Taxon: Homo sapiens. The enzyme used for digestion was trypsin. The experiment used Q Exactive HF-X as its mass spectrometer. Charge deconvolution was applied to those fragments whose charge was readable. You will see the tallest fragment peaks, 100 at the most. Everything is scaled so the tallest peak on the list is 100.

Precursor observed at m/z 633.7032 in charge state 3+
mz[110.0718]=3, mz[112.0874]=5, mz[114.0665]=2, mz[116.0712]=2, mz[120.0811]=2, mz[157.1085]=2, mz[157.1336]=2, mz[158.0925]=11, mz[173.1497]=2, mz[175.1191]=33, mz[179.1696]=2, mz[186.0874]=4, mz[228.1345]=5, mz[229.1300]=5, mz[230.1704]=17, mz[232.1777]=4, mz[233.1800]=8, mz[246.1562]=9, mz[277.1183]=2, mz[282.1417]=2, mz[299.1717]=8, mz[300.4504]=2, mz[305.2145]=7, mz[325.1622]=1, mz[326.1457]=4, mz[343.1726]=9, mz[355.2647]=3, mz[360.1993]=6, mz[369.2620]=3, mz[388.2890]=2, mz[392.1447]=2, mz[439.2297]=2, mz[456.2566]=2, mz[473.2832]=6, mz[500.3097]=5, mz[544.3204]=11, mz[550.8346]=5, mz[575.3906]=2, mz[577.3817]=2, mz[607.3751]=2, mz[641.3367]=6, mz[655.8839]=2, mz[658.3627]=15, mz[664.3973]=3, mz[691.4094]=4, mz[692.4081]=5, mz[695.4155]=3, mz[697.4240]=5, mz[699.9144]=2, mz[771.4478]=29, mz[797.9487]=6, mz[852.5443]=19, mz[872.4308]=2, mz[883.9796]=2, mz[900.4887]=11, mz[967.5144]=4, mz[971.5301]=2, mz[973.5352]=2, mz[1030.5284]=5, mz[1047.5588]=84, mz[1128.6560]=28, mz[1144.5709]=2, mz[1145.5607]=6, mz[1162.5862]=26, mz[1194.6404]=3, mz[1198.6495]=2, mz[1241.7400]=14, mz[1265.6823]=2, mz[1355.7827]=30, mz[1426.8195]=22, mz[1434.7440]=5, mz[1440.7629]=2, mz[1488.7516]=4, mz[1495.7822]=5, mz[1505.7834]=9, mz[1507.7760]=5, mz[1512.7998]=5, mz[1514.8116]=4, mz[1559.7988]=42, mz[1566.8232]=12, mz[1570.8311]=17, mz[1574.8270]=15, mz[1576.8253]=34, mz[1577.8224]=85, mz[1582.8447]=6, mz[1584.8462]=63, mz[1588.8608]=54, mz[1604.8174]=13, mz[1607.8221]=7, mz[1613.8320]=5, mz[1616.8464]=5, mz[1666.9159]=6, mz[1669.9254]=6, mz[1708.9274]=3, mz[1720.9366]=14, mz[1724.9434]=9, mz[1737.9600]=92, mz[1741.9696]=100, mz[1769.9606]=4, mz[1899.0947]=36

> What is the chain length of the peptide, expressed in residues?
Residues: 11.

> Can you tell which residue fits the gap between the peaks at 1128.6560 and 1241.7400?
Here the gap is 113.0840, a match for leucine or isoleucine (L/I) with its residue mass of 113.0841.

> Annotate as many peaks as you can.
175.1191 = y1 +R, 246.1562 = y2 +A, 360.1993 = y3 +N, 473.2832 = y4 +L, 544.3204 = y5 +A, 658.3627 = y6 +N, 771.4478 = y7 +L, 900.4887 = y8 +E, 1047.5588 = y9 +F, 1162.5862 = y10 +D, 369.2620 = b1++ +(tmtpro)-K(tmtpro), 852.5443 = b2 +D, 500.3097 = b3++ +F, 1128.6560 = b4 +E, 1241.7400 = b5 +L, 1355.7827 = b6 +N, 1426.8195 = b7 +A, 157.1085 = y1-H2O, 158.0925 = y1-NH3, 229.1300 = y2-NH3, 343.1726 = y3-NH3, 456.2566 = y4-NH3, 641.3367 = y6-NH3, 1030.5284 = y9-NH3, 1144.5709 = y10-H2O, 1145.5607 = y10-NH3, 1899.0947 = parent, 299.1717 = int(LNA), 392.1447 = int(DFE), 112.0874 = R-NH3 immonium, 120.0811 = F immonium, 305.2145 = tag ion

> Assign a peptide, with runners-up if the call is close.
{"(tmtpro)-K(tmtpro)DFELNALNAR": "confident, 99%"}

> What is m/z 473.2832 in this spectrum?
You are looking at y4 at m/z 473.2832, which corresponds to the last 4 residues (LNAR), charge 1+.

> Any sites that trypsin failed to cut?
The number of missed sites is 1: after K1.